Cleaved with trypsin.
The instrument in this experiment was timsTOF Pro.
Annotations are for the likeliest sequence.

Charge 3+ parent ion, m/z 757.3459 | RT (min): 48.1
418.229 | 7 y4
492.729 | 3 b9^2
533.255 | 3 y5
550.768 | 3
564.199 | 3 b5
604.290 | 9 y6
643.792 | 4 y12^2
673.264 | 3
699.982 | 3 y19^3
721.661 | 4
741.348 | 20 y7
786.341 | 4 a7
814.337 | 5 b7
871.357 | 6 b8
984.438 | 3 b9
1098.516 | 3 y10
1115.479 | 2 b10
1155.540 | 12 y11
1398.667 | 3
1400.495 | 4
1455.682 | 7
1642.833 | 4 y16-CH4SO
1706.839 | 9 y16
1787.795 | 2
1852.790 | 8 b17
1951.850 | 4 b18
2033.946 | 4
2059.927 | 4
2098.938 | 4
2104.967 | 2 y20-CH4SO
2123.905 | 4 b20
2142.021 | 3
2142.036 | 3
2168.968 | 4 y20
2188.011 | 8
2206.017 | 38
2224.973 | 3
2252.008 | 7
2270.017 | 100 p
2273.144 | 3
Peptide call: TADM[+15.9949]EHLGIMGPM[+15.9949]IHADVGDK (prob. 0.99)
Molecular formula: C94H152N26O33S3
Backbone bonds with an ion: 14 of 20
Source protein: Hephaestin (cp, A0A8C9YR00)